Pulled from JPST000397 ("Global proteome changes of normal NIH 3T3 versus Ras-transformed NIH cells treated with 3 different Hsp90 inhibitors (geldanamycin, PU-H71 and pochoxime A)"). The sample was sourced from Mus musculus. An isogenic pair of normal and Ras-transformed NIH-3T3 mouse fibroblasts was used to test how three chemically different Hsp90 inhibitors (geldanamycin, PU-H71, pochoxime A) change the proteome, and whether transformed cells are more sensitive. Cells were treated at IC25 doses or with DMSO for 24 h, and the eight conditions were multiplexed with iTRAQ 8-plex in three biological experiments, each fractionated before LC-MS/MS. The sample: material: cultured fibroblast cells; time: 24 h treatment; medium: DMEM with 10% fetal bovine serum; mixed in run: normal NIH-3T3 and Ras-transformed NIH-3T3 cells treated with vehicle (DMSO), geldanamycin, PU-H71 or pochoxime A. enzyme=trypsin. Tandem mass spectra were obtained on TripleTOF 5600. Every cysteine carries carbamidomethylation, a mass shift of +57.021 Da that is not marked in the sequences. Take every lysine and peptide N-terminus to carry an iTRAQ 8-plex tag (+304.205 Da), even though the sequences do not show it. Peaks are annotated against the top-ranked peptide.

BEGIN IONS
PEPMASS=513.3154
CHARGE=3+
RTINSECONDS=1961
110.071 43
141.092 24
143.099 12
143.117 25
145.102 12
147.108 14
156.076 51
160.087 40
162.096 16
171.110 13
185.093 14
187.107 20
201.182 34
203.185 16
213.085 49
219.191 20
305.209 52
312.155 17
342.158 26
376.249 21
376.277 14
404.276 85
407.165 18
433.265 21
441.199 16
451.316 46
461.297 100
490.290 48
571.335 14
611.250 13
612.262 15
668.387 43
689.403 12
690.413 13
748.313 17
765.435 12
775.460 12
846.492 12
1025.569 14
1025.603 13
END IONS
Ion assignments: -
Candidate: no reliable match
Measured neutral mass: 1536.924 Da